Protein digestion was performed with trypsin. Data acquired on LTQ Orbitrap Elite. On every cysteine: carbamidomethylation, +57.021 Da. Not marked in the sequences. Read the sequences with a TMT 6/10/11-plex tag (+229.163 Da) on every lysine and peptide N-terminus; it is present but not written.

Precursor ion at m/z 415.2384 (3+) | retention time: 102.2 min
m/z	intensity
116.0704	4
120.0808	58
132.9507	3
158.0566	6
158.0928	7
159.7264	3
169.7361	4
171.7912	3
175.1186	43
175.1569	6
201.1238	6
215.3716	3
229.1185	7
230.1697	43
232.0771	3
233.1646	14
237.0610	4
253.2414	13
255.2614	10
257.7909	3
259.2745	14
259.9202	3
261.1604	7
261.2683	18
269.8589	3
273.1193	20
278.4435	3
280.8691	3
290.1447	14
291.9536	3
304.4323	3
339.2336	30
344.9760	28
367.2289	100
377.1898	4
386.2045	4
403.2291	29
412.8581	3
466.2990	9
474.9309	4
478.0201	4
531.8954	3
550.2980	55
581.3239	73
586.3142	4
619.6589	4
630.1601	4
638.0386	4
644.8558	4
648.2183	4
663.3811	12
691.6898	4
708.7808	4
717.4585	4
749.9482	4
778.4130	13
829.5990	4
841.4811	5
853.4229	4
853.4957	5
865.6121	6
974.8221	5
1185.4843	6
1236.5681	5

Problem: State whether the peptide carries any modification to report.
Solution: No, none to report.

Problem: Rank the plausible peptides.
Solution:
  HVDIFLDR (confidence 99%)

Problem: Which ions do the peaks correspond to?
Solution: y1 175.12, y2 290.14, y3 403.23, y4 550.30, y5 663.38, y6 778.41, b1 367.23, b2 466.30, b3 581.32, b5 841.48, y1-NH3 158.09, y2-NH3 273.12, y3-NH3 386.20, a1 339.23, internal-DI-CO 201.12, internal-DI 229.12, internal-IF-CO 233.16, internal-IF 261.16, F immonium 120.08, cleaved tag 230.17

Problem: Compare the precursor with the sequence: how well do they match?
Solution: Compared with the calculated m/z (415.2381), the error amounts to +0.8 ppm.

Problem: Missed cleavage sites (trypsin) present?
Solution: The peptide contains none.